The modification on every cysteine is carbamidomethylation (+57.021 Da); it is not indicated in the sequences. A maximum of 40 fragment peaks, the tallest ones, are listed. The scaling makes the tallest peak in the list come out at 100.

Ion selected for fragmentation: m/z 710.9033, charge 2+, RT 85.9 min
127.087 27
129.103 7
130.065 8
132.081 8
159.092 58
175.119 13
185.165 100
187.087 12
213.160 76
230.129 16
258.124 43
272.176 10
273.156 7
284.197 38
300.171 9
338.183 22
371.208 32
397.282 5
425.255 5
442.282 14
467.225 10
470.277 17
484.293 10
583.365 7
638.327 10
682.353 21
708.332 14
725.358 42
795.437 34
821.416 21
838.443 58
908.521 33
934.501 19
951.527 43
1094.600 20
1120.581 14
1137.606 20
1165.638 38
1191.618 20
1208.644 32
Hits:
1) VIAWLLSK(+43.01)EYR, high, 90%
Molecular formula: C67H105N17O17
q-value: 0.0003
Order not shown by the fragments: V1-I2
Peaks accounted for: 185.165: a2; 213.160: b2; 838.443: y6; 159.092: Imm-W; 951.527: y7; 258.124: int(AW); 725.358: y5; 284.197: b3; 1208.644: y9; 371.208: int(IAW); 338.183: y2; 821.416: y6-NH3; 1137.606: y8; 1191.618: y9-NH3; 934.501: y7-NH3; 470.277: b4; 230.129: int(AW-CO); 1120.581: y8-NH3; 442.282: a4; 708.332: y5-NH3; 175.119: y1; 484.293: int(IAWL); 272.176: int(WL-CO); 638.327: y4; 467.225: y3; 300.171: int(WL); 583.365: b5

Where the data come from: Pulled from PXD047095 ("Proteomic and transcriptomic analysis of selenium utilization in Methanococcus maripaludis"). organism=Methanococcus maripaludis. Cell pellets lysed in urea/thiourea, reduced with DTT, alkylated with iodoacetamide, trypsin digested, ZipTip C18 desalted; nanoLC on Acclaim PepMap C18 with label-free DDA on a Q Exactive HF via NanoMate. Recorded for this sample: strain: JJ (DSM 2067); genome: CP026606; material: cells; medium: McSe medium. Digestion: trypsin. Which fragmentation method? HCD.